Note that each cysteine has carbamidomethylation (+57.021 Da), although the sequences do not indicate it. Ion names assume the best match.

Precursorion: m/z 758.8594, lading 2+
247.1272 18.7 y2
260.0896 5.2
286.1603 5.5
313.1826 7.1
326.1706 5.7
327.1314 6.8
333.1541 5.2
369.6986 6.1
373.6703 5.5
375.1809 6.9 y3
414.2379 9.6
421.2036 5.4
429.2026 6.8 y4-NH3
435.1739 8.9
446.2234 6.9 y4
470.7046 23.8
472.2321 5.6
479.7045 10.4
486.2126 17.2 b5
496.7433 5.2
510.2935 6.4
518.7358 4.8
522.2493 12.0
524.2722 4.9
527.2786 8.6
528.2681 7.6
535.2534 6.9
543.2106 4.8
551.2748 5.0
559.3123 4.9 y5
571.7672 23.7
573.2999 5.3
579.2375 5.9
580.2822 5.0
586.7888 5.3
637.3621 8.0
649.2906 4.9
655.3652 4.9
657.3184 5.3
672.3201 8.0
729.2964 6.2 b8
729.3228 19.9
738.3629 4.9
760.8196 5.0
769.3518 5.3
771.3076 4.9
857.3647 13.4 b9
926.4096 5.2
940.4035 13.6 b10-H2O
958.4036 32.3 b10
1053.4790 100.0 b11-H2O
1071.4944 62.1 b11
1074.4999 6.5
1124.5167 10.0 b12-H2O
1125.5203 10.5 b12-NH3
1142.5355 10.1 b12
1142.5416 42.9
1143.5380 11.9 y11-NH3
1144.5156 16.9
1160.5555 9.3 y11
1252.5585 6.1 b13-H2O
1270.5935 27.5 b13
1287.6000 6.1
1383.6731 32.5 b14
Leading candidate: LGGEEGGEQTLAQLD (confident)
Molecular formula: C62H101N17O27; Mass error: -0.7 ppm; Intensity explained: 52%; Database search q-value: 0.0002; From protein: Thiol:disulfide interchange protein dsbA (CCNA_00379, A0A0H3C562); Protein positions: 182-196; Organism: Caulobacter vibrioides; Observed mass: 1515.704 Da; Specificity: one end was not made by the enzyme; Order taken from the database: L1-E4, G6-E8

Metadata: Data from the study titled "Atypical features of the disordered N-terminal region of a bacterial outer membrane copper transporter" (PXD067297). The sample originates from Caulobacter vibrioides NA1000. Experimental condition: strain: NA1000; medium: PYE. Protease used: trypsin. Instrument = timsTOF Pro.